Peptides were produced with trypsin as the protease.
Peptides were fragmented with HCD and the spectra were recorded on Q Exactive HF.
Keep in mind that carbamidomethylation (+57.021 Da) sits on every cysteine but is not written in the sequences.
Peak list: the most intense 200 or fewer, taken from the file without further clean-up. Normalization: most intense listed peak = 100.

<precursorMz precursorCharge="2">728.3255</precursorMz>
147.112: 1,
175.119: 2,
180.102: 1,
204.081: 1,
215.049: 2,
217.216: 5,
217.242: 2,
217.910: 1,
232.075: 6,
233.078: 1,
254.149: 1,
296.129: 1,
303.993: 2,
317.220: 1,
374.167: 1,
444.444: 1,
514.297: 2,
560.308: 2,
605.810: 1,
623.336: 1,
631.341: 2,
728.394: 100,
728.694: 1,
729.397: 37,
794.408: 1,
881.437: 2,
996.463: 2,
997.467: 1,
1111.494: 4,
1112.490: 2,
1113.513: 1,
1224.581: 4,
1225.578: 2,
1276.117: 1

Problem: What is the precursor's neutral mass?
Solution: Multiplying (m/z − 1.00728) by 2 gives a neutral mass of 1454.636 Da.

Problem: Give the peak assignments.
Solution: 147.112 (y1 +K), 317.220 (y3 +GL), 560.308 (y6 +GGE), 631.341 (y7 +A), 794.408 (y8 +Y), 881.437 (y9 +S), 996.463 (y10 +D), 1111.494 (y11 +D), 1224.581 (y12 +L), 232.075 (b2 +AC), 204.081 (a2), 233.078 (b2 isotope), 997.467 (y10 isotope), 1112.490 (y11 isotope), 1225.578 (y12 isotope)

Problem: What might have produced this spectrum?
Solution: ACLDDSYAGGEGLK
Chance of being right: 99%

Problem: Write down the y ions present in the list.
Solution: y1, y3, y6, y7, y8, y9, y10, y11 and y12.

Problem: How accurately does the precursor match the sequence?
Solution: We calculate m/z 728.3247, so the error is +1.2 ppm.